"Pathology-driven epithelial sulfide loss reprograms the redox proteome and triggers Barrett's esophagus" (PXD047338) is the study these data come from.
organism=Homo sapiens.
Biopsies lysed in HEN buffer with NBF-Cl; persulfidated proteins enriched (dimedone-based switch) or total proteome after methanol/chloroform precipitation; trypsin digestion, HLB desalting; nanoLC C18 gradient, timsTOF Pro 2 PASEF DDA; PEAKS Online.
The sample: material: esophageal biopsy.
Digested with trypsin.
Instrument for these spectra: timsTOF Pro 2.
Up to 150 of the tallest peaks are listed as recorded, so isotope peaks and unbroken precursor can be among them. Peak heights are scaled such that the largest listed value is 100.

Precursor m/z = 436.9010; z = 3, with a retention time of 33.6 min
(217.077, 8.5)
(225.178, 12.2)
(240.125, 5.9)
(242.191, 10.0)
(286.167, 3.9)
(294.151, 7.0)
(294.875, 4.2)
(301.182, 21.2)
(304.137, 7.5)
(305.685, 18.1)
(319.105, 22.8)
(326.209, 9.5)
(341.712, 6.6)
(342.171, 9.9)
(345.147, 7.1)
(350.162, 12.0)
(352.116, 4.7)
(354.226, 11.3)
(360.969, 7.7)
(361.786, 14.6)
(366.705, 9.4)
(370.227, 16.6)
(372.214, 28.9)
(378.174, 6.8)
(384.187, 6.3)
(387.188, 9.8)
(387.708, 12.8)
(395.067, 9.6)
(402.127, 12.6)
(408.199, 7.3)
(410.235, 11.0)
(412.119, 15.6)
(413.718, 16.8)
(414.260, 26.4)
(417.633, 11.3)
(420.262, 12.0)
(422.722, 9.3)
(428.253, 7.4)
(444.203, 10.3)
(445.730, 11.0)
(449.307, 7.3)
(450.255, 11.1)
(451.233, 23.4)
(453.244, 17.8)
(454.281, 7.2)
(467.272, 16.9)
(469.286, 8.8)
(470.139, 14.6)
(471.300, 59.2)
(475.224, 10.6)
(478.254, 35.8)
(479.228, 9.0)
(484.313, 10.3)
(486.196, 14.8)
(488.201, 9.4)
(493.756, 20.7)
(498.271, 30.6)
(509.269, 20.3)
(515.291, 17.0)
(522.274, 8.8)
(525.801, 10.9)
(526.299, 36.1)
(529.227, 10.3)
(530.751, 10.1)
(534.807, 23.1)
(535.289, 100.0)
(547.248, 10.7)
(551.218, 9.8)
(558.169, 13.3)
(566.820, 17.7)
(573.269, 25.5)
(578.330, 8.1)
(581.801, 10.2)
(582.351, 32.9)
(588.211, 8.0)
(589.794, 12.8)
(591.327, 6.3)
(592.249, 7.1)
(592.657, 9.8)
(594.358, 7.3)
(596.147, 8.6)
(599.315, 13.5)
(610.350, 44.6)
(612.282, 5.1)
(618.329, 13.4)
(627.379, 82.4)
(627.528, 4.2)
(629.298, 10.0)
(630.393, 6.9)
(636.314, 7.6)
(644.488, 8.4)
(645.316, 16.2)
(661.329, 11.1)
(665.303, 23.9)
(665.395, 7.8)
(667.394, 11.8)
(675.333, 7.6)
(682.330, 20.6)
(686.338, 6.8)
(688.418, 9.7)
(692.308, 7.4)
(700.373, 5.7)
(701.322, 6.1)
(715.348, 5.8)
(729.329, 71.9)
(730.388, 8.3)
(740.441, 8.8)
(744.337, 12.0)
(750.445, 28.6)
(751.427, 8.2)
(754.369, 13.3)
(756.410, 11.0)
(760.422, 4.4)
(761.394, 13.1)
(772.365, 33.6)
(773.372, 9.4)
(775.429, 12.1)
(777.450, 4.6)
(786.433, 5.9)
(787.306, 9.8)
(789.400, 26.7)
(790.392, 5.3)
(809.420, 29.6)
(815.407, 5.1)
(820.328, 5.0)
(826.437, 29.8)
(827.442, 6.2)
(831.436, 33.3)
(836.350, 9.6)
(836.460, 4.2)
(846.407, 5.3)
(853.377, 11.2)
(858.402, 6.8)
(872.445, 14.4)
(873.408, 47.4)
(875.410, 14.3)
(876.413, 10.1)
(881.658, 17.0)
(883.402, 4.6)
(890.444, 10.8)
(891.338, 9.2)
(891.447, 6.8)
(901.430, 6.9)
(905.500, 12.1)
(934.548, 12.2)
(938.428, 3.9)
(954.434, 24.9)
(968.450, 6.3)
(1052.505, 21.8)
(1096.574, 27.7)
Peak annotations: 294.151 (y2) | 535.289 (y5) | 682.330 (y6) | 853.377 (y8) | 954.434 (y9) | 242.191 (b2) | 627.379 (b6) | 387.708 (b7^2) | 831.436 (b8) | 581.801 (b11^2) | 618.329 (y6-64) | 665.303 (y6-17) | 836.350 (y8-17) | 589.794 (y11-17^2) | 610.350 (b6-17) | 305.685 (b6-17^2) | 756.410 (b7-18) | 319.105 (int. GNM(ox))
Match: LKITGNM(ox)GLAM(ox)K
Chance of being right: 0.99
Mods: oxidation on M7 and oxidation on M11; Calculated monoisotopic mass: 1307.6941 Da; Error: -9.9 ppm; Share of listed intensity explained: 21%; Bonds covered: 8 of 11; Protein: Sterol carrier protein 2 (SCP2, P22307); Residues: 523-534; Species: Homo sapiens; Measured neutral mass: 1307.681 Da; Stretches of unproven order: L1-K2, G5-N6, L9-A10